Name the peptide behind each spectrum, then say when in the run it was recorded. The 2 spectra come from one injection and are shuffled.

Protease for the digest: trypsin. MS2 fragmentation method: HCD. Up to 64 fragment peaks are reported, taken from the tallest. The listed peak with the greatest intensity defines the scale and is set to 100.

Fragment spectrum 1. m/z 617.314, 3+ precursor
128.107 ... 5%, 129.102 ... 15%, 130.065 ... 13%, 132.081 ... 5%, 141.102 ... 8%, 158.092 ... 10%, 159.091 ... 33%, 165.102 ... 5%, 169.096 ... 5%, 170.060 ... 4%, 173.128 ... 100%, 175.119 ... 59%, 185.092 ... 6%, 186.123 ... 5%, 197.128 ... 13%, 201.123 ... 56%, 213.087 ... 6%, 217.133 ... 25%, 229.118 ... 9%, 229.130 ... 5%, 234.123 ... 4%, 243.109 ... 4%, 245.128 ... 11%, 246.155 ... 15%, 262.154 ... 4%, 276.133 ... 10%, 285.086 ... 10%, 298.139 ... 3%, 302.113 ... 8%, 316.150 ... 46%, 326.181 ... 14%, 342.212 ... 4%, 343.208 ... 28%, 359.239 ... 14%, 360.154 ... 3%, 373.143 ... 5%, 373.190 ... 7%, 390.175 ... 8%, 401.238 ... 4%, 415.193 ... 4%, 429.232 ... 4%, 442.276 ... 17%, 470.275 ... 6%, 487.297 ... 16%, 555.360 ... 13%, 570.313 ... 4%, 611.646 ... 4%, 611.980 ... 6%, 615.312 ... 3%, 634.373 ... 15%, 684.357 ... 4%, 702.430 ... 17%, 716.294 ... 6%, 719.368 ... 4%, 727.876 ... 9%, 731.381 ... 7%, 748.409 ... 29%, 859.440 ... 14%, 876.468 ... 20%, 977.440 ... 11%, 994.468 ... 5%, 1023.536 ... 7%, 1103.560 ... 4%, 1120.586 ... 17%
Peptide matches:
1. SLDLWDPFQNFQLAR (prob. 0.99)
Peak annotations:
* 158.092 = y1-NH3+
* 159.091 = imm. W
* 173.128 = a2+
* 175.119 = y1+
* 185.092 = internal DP-CO
* 201.123 = b2+
* 213.087 = internal DP
* 217.133 = internal PF-CO
* 229.118 = internal LD
* 229.130 = y2-NH3+
* 243.109 = internal QN
* 245.128 = internal PF
* 246.155 = y2+
* 276.133 = internal FQ
* 298.139 = b3-H2O+
* 302.113 = internal WD
* 316.150 = b3+
* 342.212 = y3-NH3+
* 359.239 = y3+
* 360.154 = internal DPF
* 390.175 = internal FQN
* 401.238 = a4+
* 429.232 = b4+
* 470.275 = y4-NH3+
* 487.297 = y4+
* 615.312 = b5+
* 731.381 = y6-NH3+
* 748.409 = y6+
* 859.440 = y7-NH3+
* 876.468 = y7+
* 1023.536 = y8+
* 1103.560 = y9-NH3+
* 1120.586 = y9+
RT (min): 72.4

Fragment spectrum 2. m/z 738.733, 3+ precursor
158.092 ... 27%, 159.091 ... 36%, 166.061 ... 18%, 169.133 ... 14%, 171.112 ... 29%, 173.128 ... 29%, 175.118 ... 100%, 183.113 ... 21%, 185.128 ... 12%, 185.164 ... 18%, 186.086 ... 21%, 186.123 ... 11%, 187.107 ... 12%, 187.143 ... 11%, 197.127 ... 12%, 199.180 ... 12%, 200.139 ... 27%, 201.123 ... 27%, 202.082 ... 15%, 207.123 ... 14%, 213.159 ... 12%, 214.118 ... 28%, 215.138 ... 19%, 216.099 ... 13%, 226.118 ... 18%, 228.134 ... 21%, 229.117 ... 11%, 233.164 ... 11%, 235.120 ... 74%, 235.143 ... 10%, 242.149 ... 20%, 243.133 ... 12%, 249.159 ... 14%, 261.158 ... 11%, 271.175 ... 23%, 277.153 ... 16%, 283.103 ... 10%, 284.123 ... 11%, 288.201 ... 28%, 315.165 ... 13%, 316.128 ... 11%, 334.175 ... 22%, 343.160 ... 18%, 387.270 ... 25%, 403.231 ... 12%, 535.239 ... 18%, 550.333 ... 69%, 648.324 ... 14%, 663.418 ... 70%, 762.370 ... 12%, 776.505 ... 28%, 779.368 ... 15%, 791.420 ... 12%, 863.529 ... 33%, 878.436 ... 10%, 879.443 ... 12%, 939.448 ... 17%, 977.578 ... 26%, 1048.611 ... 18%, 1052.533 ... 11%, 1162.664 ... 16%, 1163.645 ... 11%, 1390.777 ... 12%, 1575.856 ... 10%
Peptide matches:
1. GIYAPHWNINANSLLYVIR (prob. 0.99)
Peak annotations:
* 158.092 = y1-NH3+
* 159.091 = imm. W
* 171.112 = b2+
* 173.128 = internal SL-CO
* 175.118 = y1+
* 183.113 = internal SL-H2O
* 185.164 = internal VI-CO
* 186.086 = internal NA
* 200.139 = internal NI-CO
* 201.123 = internal SL
* 202.082 = internal NS
* 207.123 = internal PH-CO
* 213.159 = internal VI
* 228.134 = internal NI
* 235.120 = internal PH
* 249.159 = internal IY-CO
* 271.175 = y2-NH3+
* 277.153 = internal IY
* 288.201 = y2+
* 315.165 = internal NSL
* 334.175 = b3+
* 387.270 = y3+
* 535.239 = internal PHWN
* 550.333 = y4+
* 648.324 = internal PHWNI
* 663.418 = y5+
* 762.370 = internal PHWNIN
* 776.505 = y6+
* 863.529 = y7+
* 939.448 = b8+
* 977.578 = y8+
* 1048.611 = y9+
* 1052.533 = b9+
* 1162.664 = y10+
* 1575.856 = y13+
RT (min): 66.2